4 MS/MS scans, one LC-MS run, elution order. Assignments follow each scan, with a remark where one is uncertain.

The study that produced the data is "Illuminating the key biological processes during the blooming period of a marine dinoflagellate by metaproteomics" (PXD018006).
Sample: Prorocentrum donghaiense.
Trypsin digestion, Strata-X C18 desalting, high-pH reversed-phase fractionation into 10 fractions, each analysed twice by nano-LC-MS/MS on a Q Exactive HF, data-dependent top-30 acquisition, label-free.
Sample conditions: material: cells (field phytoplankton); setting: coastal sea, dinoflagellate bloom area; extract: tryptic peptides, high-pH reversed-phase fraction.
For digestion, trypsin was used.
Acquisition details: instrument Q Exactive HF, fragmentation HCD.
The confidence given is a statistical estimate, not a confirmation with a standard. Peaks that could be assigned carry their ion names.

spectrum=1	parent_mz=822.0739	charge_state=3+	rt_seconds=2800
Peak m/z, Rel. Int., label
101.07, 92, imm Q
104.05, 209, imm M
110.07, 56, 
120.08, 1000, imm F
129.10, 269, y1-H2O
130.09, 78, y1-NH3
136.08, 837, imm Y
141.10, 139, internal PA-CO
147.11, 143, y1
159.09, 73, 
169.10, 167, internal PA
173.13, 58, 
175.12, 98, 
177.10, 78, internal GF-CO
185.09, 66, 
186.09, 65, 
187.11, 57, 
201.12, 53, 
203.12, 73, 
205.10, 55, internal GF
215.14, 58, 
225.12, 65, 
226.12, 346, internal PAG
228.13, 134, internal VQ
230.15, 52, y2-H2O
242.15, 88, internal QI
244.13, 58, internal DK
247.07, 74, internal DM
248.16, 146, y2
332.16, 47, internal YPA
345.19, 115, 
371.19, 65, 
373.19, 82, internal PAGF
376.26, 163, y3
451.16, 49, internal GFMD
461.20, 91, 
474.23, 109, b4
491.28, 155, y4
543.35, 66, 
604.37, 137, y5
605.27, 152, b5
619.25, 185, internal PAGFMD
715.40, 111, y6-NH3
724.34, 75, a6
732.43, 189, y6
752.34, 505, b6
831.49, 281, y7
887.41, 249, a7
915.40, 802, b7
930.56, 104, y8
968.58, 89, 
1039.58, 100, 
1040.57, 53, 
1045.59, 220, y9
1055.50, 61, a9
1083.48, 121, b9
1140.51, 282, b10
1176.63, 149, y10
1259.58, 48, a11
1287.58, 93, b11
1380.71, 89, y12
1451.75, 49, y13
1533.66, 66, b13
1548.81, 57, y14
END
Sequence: TRTDMFYPAGFMDVVQIDKTK with an M+1 precursor
Posterior probability: 99%
Alternative assignments: none

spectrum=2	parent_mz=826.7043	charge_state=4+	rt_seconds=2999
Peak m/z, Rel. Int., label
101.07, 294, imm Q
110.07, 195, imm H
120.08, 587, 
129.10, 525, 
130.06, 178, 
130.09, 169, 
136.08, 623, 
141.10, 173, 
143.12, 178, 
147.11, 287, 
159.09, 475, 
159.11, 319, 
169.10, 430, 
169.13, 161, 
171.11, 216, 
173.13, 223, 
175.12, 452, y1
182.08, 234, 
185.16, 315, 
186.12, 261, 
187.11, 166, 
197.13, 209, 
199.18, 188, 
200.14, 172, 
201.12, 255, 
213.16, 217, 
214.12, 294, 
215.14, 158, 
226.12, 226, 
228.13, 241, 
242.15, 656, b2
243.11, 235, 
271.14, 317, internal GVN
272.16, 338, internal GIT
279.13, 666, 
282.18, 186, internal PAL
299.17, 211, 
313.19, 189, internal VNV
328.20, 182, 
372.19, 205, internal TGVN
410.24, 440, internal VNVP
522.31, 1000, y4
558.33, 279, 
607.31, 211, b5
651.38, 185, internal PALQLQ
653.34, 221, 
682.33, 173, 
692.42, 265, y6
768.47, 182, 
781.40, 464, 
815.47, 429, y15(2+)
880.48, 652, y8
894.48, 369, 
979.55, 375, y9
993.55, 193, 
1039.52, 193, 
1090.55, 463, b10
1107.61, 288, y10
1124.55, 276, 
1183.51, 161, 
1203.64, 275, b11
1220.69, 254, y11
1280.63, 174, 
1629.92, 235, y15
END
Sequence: LQVEHPVTEGITGVNVPALQLQVGMGIPLHR with an M+1 precursor
Posterior probability: 70%
Alternative assignments: LQVEHPVTEGITGVN[+0.9840]VPALQLQVGMGIPLHR (20%)

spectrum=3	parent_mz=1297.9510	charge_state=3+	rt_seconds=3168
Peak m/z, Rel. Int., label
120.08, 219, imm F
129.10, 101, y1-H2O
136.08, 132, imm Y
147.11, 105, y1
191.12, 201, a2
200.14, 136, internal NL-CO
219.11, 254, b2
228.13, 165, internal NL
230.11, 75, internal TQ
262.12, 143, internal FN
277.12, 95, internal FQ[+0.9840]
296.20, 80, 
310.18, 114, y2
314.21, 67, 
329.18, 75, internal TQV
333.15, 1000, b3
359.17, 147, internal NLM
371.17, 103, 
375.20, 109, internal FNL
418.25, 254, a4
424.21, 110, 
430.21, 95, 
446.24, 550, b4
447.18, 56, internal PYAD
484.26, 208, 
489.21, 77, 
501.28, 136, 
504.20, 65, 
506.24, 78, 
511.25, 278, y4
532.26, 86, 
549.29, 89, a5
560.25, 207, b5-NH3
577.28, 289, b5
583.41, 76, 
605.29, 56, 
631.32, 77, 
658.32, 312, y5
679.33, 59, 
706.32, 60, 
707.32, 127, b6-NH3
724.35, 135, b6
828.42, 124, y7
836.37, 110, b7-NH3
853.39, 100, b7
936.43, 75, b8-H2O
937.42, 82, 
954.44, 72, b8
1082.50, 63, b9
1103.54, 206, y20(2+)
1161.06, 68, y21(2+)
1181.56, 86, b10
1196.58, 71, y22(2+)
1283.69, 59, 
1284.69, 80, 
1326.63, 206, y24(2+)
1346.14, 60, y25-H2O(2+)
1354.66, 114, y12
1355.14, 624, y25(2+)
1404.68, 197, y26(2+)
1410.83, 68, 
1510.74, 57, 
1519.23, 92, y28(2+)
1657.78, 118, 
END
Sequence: AFNLMFQ[+0.9840]TQVGPYADSGSTSYLRPETAQGIFSNYK with an M+2 precursor
Posterior probability: 90%
Alternative assignments: none

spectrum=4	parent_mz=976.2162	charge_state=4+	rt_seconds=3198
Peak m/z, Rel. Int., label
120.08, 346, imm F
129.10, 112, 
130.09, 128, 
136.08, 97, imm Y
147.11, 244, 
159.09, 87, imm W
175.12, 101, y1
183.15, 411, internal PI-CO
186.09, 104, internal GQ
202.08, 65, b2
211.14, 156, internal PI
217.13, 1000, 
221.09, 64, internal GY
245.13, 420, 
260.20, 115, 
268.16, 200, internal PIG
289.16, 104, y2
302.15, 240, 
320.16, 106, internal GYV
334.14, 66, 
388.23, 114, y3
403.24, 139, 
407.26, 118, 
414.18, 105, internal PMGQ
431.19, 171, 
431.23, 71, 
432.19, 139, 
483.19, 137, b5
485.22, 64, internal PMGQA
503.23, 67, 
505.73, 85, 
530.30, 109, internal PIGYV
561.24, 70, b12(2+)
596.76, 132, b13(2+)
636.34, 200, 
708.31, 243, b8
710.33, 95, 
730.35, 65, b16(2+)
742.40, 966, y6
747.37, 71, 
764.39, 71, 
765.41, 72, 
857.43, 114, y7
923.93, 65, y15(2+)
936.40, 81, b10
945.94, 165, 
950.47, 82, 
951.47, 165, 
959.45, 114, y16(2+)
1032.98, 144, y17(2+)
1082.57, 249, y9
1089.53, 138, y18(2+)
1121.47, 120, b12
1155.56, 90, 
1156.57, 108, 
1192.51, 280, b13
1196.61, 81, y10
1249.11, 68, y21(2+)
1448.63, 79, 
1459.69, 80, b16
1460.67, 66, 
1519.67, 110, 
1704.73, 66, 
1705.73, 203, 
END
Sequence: SNSGHPGAPMGQAPIGYVLFAEEMNFNPKDPAWVNR with an M+3 precursor
Posterior probability: 99%
Alternative assignments: none